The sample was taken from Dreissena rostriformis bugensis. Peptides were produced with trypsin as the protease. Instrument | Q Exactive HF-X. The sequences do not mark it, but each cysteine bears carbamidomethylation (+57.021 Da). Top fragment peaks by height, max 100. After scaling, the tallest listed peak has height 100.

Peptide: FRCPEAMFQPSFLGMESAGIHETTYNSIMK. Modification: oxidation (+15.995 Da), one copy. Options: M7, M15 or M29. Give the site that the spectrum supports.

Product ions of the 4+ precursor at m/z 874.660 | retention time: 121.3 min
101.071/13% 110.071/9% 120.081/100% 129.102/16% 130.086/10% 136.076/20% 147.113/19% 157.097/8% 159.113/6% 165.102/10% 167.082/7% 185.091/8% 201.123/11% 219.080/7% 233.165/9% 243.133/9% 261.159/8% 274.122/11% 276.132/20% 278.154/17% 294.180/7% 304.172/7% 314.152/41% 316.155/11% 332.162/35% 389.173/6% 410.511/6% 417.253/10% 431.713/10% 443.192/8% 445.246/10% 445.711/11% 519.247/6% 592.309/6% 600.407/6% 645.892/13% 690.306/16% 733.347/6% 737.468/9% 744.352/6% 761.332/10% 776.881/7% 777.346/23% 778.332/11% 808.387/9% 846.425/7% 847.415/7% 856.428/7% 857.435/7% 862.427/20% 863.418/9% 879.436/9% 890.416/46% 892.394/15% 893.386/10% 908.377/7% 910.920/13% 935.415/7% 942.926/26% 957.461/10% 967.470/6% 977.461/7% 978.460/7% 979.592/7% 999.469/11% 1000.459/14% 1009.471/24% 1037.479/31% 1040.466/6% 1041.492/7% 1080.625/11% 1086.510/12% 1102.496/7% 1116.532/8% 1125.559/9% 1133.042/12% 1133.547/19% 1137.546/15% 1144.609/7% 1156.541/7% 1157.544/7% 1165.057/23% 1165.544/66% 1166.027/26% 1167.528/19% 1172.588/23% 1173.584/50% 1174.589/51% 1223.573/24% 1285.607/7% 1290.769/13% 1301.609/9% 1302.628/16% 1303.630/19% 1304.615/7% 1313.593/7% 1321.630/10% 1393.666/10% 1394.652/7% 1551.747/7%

Position of the modification: M15. Written out: FRCPEAMFQPSFLGM(ox)ESAGIHETTYNSIMK. ion(s): y17(2+) at 942.926, y21(2+) at 1165.057 and b9 at 1167.528 | fits: M15 | does not fit: M7. The ion evidence from y2 at 278.154, y9 at 1086.510 and y10 at 1223.573 matches a modified M15 and not a modification on M29.

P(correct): 90%
Ions assigned:
- y1 +K, 147.113
- y2 +M, 278.154
- y5 +NSI, 592.309
- y7 +TY, 856.428
- y8 +T, 957.461
- y9 +E, 1086.510
- y10 +H, 1223.573
- y12 +GI, 1393.666
- y14 +SA, 1551.747
- y17(2+) +GM(ox)E, 942.926
- y18(2+) +L, 999.469
- y20(2+) +SF, 1116.532
- y21(2+) +P, 1165.057
- y23(2+) +FQ, 1302.628
- b2 +FR, 304.172
- b5 +CPE, 690.306
- b6 +A, 761.332
- b7 +M, 892.394
- b9 +FQ, 1167.528
- y1-H2O, 129.102
- y1-NH3, 130.086
- y18-CH4SO(2+), 967.470
- y21-CH4SO(2+), 1133.042
- y21-NH3(2+), 1156.541
- y25-H2O(2+), 1394.652
- a6, 733.347
- Imm-Q, 101.071
- Imm-H, 110.071
- Imm-F, 120.081
- Imm-Y, 136.076
- y7 iso1, 857.435
- y21-CH4SO(2+) iso1, 1133.547
Another precursor seems to contribute: MSLIEPVETYTFSTK (2+, m/z 873.44): b2 219.080, b3 332.162, b4 445.246, y7 847.415, y10 1172.588